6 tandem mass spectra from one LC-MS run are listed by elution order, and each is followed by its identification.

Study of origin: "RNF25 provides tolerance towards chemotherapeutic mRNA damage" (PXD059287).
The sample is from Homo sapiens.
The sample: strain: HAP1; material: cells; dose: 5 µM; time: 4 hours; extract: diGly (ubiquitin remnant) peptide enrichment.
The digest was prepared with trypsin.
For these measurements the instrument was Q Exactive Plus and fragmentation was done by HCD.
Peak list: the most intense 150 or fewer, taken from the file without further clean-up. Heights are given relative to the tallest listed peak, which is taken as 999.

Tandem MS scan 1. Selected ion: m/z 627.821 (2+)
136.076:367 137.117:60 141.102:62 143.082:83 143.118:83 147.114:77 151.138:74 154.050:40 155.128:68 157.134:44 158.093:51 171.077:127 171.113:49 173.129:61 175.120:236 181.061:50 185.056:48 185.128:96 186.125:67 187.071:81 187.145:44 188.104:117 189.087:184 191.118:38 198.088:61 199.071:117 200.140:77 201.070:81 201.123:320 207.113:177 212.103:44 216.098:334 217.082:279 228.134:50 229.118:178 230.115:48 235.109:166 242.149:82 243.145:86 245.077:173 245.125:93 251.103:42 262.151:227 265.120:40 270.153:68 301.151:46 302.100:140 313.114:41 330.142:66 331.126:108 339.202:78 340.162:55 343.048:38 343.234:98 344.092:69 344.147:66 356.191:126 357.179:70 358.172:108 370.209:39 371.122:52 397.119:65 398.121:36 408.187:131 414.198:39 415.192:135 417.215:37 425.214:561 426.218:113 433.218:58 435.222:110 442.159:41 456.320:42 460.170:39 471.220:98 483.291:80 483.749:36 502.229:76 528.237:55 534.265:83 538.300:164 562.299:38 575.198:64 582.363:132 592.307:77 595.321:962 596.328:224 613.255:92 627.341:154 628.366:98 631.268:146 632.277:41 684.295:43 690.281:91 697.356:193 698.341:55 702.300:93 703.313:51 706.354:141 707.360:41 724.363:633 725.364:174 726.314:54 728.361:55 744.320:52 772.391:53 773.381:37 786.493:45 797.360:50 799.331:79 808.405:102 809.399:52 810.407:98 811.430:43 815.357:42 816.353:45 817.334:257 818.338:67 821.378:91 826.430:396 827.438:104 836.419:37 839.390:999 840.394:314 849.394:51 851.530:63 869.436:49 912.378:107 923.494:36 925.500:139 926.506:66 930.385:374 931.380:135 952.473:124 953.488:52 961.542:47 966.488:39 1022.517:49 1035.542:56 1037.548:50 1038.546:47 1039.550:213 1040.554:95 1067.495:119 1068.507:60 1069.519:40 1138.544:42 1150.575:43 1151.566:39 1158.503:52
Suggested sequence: NTNVEDVLNAR(+10)
Probability: 0.85
Also possible: n/a
Matched intensity: 13%
Bonds covered: 7 of 10
Taxon: Homo sapiens
Precursor neutral mass: 1253.627 Da
Annotation:
ion	m/z
y1	185.128
y3	370.209
y4	483.291
y5	582.363
y7	826.430
y8	925.500
y9	1039.550
b2	216.098
b3	330.142
y9-NH3	1022.517
b2-H2O	198.088
b2-NH3	199.071
b3-NH3	313.114
a2	188.104
y7 M+1	827.438
y8 M+1	926.506
y9 M+1	1040.554

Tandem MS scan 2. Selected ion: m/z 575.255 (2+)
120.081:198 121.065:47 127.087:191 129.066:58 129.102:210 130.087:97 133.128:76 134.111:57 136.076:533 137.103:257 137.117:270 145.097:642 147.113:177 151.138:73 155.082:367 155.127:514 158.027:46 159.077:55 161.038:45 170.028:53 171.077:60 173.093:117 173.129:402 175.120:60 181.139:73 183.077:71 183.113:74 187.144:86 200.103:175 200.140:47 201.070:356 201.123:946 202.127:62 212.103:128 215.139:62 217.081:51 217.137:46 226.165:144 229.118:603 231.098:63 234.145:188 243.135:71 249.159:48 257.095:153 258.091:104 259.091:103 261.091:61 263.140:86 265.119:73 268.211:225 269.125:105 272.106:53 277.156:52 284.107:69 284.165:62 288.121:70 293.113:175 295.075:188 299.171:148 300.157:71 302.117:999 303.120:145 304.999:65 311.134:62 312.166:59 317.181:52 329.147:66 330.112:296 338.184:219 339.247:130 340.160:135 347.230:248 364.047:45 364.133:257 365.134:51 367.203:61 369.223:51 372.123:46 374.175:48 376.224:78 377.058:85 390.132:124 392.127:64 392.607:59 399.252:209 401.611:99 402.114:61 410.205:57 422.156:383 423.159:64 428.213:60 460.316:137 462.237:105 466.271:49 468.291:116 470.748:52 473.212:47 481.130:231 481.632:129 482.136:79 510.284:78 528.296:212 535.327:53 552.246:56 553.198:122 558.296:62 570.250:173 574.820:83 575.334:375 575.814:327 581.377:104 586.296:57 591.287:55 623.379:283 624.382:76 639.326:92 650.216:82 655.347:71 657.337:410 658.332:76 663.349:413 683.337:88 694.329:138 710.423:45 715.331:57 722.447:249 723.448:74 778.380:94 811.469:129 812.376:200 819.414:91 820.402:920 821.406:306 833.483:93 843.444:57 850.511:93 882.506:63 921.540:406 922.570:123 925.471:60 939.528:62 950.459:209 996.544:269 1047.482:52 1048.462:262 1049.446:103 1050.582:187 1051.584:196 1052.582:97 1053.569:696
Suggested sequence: TC[+125.0477]YEEMLK[+8.0142]
Probability: 0.90
Also possible: n/a
Taxon: Homo sapiens
Precursor neutral mass: 1148.495 Da
Annotation:
ion	m/z
y1	155.127
y2	268.211
y3	399.252
y4	528.296
y5	657.337
y6	820.402
y7	1048.462
b2	330.112
y1-H2O	137.117
y4-H2O	510.284
y5-H2O	639.326
a2	302.117
int. EEM-H2O	372.123
int. EML	374.175
int. EEM	390.132
int. YEE	422.156
int. YEEM	553.198
int. C[+125.0477]YEE	650.216
Y immonium	136.076
a2 M+1	303.120
int. YEE M+1	423.159
y6 M+1	821.406

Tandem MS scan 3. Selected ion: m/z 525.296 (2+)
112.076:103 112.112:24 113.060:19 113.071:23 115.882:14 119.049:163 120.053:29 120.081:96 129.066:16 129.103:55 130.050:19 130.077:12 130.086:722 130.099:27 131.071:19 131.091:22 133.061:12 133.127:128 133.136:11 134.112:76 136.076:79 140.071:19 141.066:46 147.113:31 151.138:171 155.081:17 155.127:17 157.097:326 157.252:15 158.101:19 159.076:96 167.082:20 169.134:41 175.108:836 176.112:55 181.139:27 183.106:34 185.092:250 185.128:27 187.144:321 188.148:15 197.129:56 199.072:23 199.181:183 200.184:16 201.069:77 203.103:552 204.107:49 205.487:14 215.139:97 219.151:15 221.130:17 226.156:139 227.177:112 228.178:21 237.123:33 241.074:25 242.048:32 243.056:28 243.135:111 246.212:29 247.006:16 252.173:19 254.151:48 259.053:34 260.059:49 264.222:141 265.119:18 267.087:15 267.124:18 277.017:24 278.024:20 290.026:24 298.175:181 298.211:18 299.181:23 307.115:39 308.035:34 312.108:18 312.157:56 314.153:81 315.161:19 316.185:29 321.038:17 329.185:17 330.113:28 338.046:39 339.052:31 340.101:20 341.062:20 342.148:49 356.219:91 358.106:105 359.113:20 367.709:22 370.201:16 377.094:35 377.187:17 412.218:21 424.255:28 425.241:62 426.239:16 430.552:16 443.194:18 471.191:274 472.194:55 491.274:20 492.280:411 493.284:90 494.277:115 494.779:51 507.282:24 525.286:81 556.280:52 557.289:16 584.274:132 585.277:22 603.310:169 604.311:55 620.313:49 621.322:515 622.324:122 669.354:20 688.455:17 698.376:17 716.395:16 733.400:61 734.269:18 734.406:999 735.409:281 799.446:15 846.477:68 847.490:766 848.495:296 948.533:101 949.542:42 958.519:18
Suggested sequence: TTIIEC[+125.0477]LK[+4.0251]
Probability: 0.90
Also possible: n/a
Taxon: Homo sapiens
Precursor neutral mass: 1048.577 Da
Annotation:
ion	m/z
y1	151.138
y2	264.222
y3	492.280
y4	621.322
y5	734.406
y5++	367.709
y6	847.490
y7	948.533
b2	203.103
b3	316.185
y1-H2O	133.127
y1-NH3	134.112
y2-H2O	246.212
y4-H2O	603.310
y5-H2O	716.395
b2-H2O	185.092
b3-H2O	298.175
a2	175.108
int. TI-CO	187.144
int. TI-H2O	197.129
int. II-CO	199.181
int. TI	215.139
int. II	227.177
int. IE	243.135
int. C[+125.0477]L-CO	314.153
int. EC[+125.0477]-CO	330.113
int. C[+125.0477]L	342.148
int. IIE	356.219
int. EC[+125.0477]	358.106
int. IEC[+125.0477]	471.191
int. IIEC[+125.0477]	584.274
a2 M+1	176.112
int. TI-CO M+1	188.148
int. II-CO M+1	200.184
b2 M+1	204.107
int. II M+1	228.178
b3-H2O M+1	299.181
int. EC[+125.0477] M+1	359.113
int. IEC[+125.0477] M+1	472.194
y3 M+1	493.284
int. IIEC[+125.0477] M+1	585.277
y4-H2O M+1	604.311
y4 M+1	622.324
y5 M+1	735.409
y6 M+1	848.495
y7 M+1	949.542

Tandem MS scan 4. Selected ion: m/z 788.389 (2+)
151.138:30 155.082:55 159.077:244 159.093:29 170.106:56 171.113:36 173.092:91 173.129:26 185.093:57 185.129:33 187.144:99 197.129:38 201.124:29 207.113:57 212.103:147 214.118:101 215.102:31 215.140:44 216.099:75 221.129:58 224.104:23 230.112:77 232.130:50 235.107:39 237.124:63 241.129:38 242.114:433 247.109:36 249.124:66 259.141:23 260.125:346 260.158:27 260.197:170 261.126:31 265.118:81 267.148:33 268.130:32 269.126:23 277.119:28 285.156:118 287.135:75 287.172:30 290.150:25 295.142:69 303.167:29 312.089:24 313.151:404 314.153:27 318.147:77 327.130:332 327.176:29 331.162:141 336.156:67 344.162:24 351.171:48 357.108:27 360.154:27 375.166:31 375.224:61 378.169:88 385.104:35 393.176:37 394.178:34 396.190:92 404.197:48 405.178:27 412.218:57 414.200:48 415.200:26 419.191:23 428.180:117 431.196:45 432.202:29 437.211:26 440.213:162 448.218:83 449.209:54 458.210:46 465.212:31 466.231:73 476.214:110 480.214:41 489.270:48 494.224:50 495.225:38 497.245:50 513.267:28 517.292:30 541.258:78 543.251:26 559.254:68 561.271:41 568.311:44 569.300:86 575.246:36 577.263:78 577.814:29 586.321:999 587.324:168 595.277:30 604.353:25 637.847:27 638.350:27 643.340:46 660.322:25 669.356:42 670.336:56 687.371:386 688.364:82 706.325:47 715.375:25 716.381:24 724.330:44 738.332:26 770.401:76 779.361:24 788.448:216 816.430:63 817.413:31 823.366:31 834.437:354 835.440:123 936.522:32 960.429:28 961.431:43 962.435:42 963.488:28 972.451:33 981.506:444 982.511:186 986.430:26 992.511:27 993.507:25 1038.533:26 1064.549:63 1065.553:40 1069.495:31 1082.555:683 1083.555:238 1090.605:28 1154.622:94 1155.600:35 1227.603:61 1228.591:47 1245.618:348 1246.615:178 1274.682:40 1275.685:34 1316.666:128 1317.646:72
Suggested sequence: TGTAYTFFTPNN(deam)IK
Probability: 0.98
Also possible: n/a
Matched intensity: 70%
Bonds covered: 11 of 13
Taxon: Homo sapiens
Precursor neutral mass: 1574.763 Da
Annotation:
ion	m/z
y2	260.197
y3	375.224
y4	489.270
y5	586.321
y6	687.371
y7	834.437
y8	981.506
y9	1082.555
y10	1245.618
y11	1316.666
b2	159.077
b3	260.125
b4	331.162
b5	494.224
b6	595.277
y6-H2O	669.356
y6-NH3	670.336
y7-H2O	816.430
y7-NH3	817.413
y8-H2O	963.488
y9-H2O	1064.549
y10-H2O	1227.603
y10-NH3	1228.591
b3-H2O	242.114
b4-H2O	313.151
b5-H2O	476.214
b6-H2O	577.263
b7-H2O	724.330
b9-H2O	972.451
b10-H2O	1069.495
a3	232.130
a4	303.167
a5	466.231
int. TA-H2O	155.082
int. TA	173.092
int. AY-CO	207.113
int. PN	212.103
int. TF-CO	221.129
int. GTA	230.112
int. AY	235.107
int. YT-CO	237.124
int. YT-H2O	247.109
int. TF	249.124
int. YT	265.118
int. FF-CO	267.148
int. FF	295.142
int. TAY-H2O	318.147
int. PNN(deam)	327.130
int. TAY	336.156
int. GTAY	393.176
int. TFF	396.190
int. TPNN(deam)	428.180
int. PNN(deam)I	440.213
int. YTFF	559.254
b3 M+1	261.126
b4-H2O M+1	314.153
y5 M+1	587.324
y7 M+1	835.440
y8 M+1	982.511
y9-H2O M+1	1065.553
y9 M+1	1083.555
y10 M+1	1246.615

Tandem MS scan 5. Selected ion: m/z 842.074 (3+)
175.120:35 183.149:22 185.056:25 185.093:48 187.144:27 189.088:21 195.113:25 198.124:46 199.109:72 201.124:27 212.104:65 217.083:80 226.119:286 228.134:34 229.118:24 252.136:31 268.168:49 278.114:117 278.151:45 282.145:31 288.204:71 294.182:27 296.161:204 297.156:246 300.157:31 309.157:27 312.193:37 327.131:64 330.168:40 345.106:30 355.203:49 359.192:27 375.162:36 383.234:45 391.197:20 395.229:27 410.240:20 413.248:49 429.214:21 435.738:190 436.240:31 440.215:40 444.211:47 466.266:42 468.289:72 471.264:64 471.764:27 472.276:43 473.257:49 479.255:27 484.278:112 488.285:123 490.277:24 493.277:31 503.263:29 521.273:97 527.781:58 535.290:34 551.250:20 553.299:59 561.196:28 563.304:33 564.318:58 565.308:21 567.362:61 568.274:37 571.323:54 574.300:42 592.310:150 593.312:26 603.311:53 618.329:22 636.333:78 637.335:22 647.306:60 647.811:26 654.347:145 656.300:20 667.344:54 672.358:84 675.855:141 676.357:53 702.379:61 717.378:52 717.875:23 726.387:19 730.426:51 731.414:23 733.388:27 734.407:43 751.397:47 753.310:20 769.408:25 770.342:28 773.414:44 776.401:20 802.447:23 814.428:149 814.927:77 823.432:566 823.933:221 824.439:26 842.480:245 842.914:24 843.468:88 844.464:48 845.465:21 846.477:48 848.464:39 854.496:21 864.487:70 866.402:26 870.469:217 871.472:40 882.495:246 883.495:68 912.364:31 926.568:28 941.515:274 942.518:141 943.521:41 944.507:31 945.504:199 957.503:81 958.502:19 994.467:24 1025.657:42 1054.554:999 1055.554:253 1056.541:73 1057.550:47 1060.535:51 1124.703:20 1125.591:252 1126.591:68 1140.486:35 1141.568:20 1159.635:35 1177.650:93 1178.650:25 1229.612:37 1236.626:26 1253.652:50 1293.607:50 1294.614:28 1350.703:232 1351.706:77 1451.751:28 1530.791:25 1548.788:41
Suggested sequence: TDLNPDNLQGGDDLDPNYVLSSR(+6)
Probability: 0.90
Also possible: n/a
Matched intensity: 12%
Bonds covered: 12 of 22
Taxon: Homo sapiens
Precursor neutral mass: 2523.200 Da
Annotation:
ion	m/z
y2	268.168
y3	355.203
y4	468.289
y5	567.362
y6	730.426
y8	941.515
y8++	471.264
y9	1056.541
b2	217.083
b3	330.168
b4	444.211
b6	656.300
b7	770.342
b7-NH3	753.310
b8-NH3	866.402
b9-NH3	994.467
a2	189.088
y8++ M+1	471.764
y8 M+1	942.518
y8 M+2	943.521
y9 M+1	1057.550

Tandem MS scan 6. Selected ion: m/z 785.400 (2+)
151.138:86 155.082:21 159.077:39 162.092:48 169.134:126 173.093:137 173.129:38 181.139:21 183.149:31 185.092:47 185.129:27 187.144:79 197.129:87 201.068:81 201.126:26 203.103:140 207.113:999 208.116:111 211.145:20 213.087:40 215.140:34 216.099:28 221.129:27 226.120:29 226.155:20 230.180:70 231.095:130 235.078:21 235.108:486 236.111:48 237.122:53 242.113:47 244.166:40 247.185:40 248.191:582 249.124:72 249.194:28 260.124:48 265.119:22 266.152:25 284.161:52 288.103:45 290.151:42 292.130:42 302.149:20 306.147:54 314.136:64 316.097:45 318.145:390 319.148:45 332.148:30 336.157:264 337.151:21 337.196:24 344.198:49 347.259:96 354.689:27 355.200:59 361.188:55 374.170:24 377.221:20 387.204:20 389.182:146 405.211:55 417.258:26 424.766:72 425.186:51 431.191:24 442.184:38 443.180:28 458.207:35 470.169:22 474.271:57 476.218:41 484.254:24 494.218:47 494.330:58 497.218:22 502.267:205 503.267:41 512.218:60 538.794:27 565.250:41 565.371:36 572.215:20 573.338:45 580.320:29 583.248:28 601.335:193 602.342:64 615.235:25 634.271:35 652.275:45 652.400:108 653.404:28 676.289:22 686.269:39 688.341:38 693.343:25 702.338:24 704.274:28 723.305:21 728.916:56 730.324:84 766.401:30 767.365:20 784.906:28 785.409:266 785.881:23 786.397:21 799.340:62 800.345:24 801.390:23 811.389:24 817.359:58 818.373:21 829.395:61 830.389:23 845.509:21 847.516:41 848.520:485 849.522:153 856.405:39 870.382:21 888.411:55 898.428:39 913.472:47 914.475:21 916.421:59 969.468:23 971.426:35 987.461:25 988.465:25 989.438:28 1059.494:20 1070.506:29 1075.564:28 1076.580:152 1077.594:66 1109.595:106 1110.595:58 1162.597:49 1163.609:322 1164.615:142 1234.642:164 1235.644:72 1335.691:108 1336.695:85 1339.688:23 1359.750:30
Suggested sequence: SFTASC[+125.0477]PVSAFVPK[+4.0251]
Probability: 0.90
Also possible: n/a
Taxon: Homo sapiens
Precursor neutral mass: 1568.785 Da
Annotation:
ion	m/z
y1	151.138
y2	248.191
y3	347.259
y4	494.330
y5	565.371
y6	652.400
y8	848.520
y8++	424.766
y9	1076.580
y9++	538.794
y10	1163.609
y11	1234.642
y12	1335.691
b2	235.108
b3	336.157
b5	494.218
y2-H2O	230.180
b3-H2O	318.145
b4-H2O	389.182
b5-H2O	476.218
b6-H2O	704.274
a2	207.113
int. TA-H2O	155.082
int. AS	159.077
int. PV-CO	169.134
int. TA	173.093
int. PV	197.129
int. FT-CO	221.129
int. TAS-H2O	242.113
int. FT	249.124
int. TAS	260.124
int. PVS-H2O	266.152
int. PVS	284.161
int. SC[+125.0477]-CO	288.103
int. SAF	306.147
int. SC[+125.0477]	316.097
int. FVP	344.198
int. PVSA	355.200
int. VSAF	405.211
int. C[+125.0477]PV	425.186
int. PVSAF	502.267
int. SC[+125.0477]PV	512.218
int. PVSAFV	601.335
a2 M+1	208.116
b2 M+1	236.111
y2 M+1	249.194
b3-H2O M+1	319.148
int. PVSAF M+1	503.267
int. PVSAFV M+1	602.342
y6 M+1	653.404
y8 M+1	849.522
y10 M+1	1164.615
y11 M+1	1235.644
y12 M+1	1336.695